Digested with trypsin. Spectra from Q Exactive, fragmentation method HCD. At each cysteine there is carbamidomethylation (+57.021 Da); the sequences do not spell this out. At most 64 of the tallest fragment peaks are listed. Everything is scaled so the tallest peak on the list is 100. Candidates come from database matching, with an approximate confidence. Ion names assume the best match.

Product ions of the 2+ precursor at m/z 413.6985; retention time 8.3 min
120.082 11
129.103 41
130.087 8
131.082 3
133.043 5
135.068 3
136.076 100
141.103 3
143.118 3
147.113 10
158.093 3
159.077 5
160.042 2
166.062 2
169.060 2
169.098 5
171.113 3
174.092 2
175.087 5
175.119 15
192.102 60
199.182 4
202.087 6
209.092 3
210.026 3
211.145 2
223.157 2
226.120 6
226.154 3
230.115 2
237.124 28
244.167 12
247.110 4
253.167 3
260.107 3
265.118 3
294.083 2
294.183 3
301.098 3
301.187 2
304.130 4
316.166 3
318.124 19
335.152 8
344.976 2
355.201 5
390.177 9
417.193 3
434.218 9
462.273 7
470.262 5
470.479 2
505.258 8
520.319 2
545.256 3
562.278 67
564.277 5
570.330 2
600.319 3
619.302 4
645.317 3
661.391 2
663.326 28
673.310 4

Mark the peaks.
- imm(Y), 136.076
- y5, 562.278
- a2, 237.124
- y6, 663.326
- y2-NH3, 318.124
- y1, 175.119
- y3, 434.218
- y4, 505.258
- y2, 335.152
- imm(C(cam)), 133.043
- int TG, 159.077
- b2-H2O, 247.110
- b3-H2O, 304.130
- int TG-CO, 131.082
- y1-NH3, 158.093
- int VC, 260.107
- b2, 265.118
- y6-H2O, 645.317
- y3-NH3, 417.193
- int AV, 171.113
- y5-NH3, 545.256
- int AV-CO, 143.118
- int TGA, 230.115

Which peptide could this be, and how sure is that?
{"YTGAVCR": "99%"}

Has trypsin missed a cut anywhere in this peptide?
The peptide contains none.

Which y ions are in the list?
y1, y2, y3, y4, y5 and y6.

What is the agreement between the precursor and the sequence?
A theoretical m/z of 413.6974 puts the error at +2.6 ppm.

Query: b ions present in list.
b2.